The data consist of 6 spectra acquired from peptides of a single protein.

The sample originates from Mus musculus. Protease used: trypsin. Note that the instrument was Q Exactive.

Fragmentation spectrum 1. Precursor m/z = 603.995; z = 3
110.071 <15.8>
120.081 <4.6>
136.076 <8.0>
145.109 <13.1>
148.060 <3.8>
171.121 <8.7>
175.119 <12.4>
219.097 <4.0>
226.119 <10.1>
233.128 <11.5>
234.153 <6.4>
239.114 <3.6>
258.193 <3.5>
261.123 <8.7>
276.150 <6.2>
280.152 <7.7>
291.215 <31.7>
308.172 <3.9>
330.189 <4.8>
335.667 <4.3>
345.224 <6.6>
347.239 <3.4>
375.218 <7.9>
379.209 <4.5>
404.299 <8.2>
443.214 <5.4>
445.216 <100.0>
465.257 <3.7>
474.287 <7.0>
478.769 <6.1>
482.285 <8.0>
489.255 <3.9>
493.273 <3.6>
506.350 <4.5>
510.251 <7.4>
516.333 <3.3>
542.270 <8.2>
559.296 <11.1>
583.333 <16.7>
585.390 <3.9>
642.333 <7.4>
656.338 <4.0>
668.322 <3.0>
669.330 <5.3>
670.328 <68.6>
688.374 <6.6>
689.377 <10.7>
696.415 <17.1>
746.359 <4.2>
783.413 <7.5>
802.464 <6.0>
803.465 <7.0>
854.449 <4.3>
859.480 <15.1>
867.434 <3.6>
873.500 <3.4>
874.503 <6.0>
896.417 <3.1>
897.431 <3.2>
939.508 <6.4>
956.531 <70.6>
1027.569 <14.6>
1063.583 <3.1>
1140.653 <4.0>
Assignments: 110.07: imm. H | 136.08: imm. Y | 145.11: tag ion | 175.12: y1 | 226.12: int PQ | 233.13: int PY-CO | 239.11: int TH | 261.12: int PY | 308.17: int HGL | 330.19: b2 | 345.22: y3 | 445.22: b3 | 465.26: y4-NH3 | 478.77: y8²⁺ | 482.29: y4 | 542.27: b4 | 583.33: y5 | 642.33: a5 | 670.33: b5 | 696.42: y6 | 783.41: b6 | 854.45: b7 | 859.48: y7 | 939.51: y8-NH3 | 956.53: y8 | 1027.57: y9 | 1140.65: y10
ID: [iTRAQ4plex]-ANDPQIAPYLTHGLR [99%]

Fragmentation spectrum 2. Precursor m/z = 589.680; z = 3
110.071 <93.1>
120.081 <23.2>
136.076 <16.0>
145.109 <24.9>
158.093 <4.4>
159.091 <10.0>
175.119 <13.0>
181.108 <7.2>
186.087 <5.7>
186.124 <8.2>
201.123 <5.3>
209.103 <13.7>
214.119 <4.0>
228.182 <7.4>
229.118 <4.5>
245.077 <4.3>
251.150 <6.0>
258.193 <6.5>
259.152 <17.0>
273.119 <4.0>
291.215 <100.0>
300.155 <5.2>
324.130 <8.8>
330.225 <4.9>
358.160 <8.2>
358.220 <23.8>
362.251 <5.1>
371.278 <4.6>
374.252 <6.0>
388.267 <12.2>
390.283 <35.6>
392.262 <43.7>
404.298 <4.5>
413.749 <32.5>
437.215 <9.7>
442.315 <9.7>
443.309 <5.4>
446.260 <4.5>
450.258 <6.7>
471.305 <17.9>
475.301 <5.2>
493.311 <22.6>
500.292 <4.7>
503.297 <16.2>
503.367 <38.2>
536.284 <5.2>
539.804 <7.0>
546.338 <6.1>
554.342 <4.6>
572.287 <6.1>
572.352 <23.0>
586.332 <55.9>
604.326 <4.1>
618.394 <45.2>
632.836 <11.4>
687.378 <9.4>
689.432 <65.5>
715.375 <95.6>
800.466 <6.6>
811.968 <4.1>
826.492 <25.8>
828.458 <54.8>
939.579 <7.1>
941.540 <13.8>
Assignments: 110.07: imm. H | 145.11: tag ion | 181.11: int HA-CO | 201.12: int LD-CO | 209.10: int HA | 229.12: int LD | 245.08: int DE | 251.15: int LH | 259.15: b1 | 291.22: y1 | 300.16: int ADL | 324.13: int HAD | 330.23: a2 | 358.16: int LDE | 358.22: b2 | 390.28: y2 | 413.75: y6²⁺ | 437.22: int LHAD | 443.31: a3 | 471.31: b3 | 503.37: y3 | 539.80: b8²⁺ | 586.33: b4 | 618.39: y4 | 632.84: b10²⁺ | 687.38: a5 | 689.43: y5 | 715.38: b5 | 800.47: a6 | 826.49: y6 | 828.46: b6 | 939.58: y7 | 941.54: b7
ID: [iTRAQ4plex]-NVLDELLHADLVK[iTRAQ4plex] [99%]

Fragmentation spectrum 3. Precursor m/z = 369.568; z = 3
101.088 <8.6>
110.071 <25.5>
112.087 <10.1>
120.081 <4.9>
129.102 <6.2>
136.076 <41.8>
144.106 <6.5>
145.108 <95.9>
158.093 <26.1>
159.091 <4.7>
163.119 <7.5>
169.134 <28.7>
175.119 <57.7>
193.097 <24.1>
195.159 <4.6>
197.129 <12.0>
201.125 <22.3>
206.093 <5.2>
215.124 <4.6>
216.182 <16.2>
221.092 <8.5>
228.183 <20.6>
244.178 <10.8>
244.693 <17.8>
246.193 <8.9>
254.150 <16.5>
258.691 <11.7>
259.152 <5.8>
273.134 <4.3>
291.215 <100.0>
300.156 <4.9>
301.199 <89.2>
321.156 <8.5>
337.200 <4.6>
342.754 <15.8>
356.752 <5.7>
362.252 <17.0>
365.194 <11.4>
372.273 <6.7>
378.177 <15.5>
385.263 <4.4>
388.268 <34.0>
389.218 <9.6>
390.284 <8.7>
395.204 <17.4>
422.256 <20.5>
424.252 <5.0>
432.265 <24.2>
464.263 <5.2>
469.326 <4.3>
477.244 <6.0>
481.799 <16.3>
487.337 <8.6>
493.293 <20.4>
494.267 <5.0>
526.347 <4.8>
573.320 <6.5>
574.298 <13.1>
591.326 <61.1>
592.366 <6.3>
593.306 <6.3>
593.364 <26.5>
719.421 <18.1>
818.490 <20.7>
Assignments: 112.09: imm. R-NH3 | 136.08: imm. Y | 145.11: tag ion | 158.09: y1-NH3 | 175.12: y1 | 216.18: a1 | 244.18: b1 | 254.15: int PVG | 258.69: b2²⁺ | 321.16: y2-NH3 | 356.75: b4²⁺ | 378.18: y3-NH3 | 385.26: b5²⁺ | 395.20: y3 | 432.27: y6²⁺ | 469.33: int K[iTRAQ4plex]PV | 477.24: y4-NH3 | 526.35: int K[iTRAQ4plex]PVG | 574.30: y5-NH3 | 591.33: y5
ID: [iTRAQ4plex]-VK[iTRAQ4plex]PVGYR [99%]

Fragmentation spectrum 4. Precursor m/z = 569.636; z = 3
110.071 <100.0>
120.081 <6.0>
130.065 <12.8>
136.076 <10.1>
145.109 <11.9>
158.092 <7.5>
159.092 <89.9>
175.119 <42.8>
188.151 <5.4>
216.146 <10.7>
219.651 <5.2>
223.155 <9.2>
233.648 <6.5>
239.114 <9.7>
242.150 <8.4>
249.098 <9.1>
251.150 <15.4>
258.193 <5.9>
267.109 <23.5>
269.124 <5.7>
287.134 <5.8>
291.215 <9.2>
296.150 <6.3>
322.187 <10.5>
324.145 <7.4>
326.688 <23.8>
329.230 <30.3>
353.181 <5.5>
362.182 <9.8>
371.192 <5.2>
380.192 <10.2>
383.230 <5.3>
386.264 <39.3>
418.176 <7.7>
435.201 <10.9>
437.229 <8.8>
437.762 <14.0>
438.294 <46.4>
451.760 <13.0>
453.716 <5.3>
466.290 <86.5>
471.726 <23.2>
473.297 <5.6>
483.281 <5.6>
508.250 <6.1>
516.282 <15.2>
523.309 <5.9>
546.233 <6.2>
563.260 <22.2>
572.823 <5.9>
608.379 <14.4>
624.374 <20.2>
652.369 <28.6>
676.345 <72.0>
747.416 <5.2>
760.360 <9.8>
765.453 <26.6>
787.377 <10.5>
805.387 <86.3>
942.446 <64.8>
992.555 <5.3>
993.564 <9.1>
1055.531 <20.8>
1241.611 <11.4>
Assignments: 110.07: imm. H | 145.11: tag ion | 158.09: y1-NH3 | 159.09: imm. W | 175.12: y1 | 188.15: a1 | 216.15: b1 | 223.16: int LH-CO | 233.65: b3²⁺ | 239.11: int HE-CO | 242.15: int LQ | 249.10: int HE-H2O | 251.15: int LH | 267.11: int HE | 287.13: y2-NH3 | 296.15: int HW-CO | 324.15: int HW | 326.69: b4²⁺ | 329.23: b2 | 353.18: int ELQ-H2O | 362.18: int LHE-H2O | 371.19: int ELQ | 380.19: int LHE | 383.23: b5²⁺ | 418.18: y3-NH3 | 435.20: y3 | 437.23: int LHW | 438.29: a3 | 451.76: b6²⁺ | 466.29: b3 | 471.73: y7²⁺ | 508.25: int HELQ | 516.28: b7²⁺ | 546.23: y4-NH3 | 563.26: y4 | 572.82: b8²⁺ | 624.37: a4 | 652.37: b4 | 676.35: y5 | 765.45: b5 | 787.38: y6-H2O | 805.39: y6 | 942.45: y7 | 1055.53: y8 | 1241.61: y9
ID: [iTRAQ4plex]-ALHWLHELQMER [99%]

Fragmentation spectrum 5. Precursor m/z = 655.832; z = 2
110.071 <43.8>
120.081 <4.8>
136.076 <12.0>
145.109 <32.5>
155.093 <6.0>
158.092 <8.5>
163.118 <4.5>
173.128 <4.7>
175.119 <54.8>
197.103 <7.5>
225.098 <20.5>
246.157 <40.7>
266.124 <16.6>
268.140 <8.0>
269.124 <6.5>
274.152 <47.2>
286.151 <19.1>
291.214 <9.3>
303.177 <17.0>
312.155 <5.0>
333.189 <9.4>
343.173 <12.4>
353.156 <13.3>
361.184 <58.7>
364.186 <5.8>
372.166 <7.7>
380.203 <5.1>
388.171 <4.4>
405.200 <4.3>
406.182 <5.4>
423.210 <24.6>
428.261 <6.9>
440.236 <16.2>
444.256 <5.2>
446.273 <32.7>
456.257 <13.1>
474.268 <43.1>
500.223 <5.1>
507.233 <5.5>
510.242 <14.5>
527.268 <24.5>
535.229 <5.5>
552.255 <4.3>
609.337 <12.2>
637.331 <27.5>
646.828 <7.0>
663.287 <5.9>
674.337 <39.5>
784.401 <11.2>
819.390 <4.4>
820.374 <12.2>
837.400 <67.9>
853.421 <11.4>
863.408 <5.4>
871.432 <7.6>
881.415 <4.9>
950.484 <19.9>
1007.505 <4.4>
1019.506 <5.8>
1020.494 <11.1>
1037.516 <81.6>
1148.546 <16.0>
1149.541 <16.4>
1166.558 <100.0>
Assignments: 110.07: imm. H | 120.08: imm. F | 136.08: imm. Y | 145.11: tag ion | 158.09: y1-NH3 | 175.12: y1 | 197.10: int SH-CO | 225.10: int SH | 246.16: a1 | 266.12: int HQ | 274.15: b1 | 286.15: y2-NH3 | 303.18: y2 | 333.19: a2 | 343.17: b2-H2O | 353.16: int SHQ | 361.18: b2 | 364.19: int SIY | 372.17: int FSH | 423.21: y3-NH3 | 440.24: y3 | 446.27: a3 | 456.26: b3-H2O | 474.27: b3 | 500.22: int FSHQ | 510.24: y4-NH3 | 527.27: y4 | 535.23: int YFSH | 609.34: a4 | 637.33: b4 | 646.83: p-H2O²⁺ | 674.34: y5 | 784.40: b5 | 819.39: y6-H2O | 820.37: y6-NH3 | 837.40: y6 | 853.42: b6-H2O | 871.43: b6 | 950.48: y7 | 1019.51: y8-H2O | 1020.49: y8-NH3 | 1037.52: y8
ID: [iTRAQ4plex]-ESIYFSHQR [99%]

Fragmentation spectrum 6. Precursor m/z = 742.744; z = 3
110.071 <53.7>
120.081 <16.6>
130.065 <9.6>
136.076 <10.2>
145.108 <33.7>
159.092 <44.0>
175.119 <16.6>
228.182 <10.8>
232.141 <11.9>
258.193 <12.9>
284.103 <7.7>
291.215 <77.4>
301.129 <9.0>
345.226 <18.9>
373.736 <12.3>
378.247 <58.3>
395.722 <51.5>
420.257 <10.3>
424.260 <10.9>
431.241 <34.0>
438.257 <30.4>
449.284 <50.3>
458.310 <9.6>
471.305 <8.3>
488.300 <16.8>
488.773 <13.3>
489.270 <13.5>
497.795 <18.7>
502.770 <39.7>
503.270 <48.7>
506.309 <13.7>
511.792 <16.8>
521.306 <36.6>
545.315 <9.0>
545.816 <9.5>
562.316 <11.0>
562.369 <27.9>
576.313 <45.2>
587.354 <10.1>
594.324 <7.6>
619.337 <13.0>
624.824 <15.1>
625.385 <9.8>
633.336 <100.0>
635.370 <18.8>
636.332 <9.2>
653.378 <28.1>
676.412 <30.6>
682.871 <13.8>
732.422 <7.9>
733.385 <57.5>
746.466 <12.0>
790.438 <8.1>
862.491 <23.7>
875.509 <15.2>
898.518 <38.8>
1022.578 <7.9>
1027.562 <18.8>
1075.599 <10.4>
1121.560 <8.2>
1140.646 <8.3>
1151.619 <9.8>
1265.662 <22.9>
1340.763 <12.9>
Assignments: 120.08: imm. F | 145.11: tag ion | 159.09: imm. W | 258.19: b1 | 291.22: y1 | 301.13: int WN | 345.23: b2 | 373.74: b4²⁺ | 378.25: y2 | 438.26: b5²⁺ | 449.28: y3 | 511.79: b6²⁺ | 562.37: y4 | 576.31: b7²⁺ | 624.82: b8-NH3²⁺ | 633.34: b8²⁺ | 676.41: y5 | 682.87: b9²⁺ | 746.47: b4 | 862.49: y6 | 875.51: b5 | 1022.58: b6 | 1075.60: y8 | 1151.62: b7 | 1265.66: b8
ID: [iTRAQ4plex]-LSK[iTRAQ4plex]EEFENVWNLASK[iTRAQ4plex] [99%]

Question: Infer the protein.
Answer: EF-hand domain-containing family member B (Efhb, Q8CDU5).

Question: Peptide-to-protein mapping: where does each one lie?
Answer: VKPVGYR (287-293), ANDPQIAPYLTHGLR (332-346), ESIYFSHQR (374-382), ALHWLHELQMER (484-495), LSKEEFENVWNLASK (808-822), NVLDELLHADLVK (836-848).

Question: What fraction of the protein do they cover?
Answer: 71 of 853 residues (8%).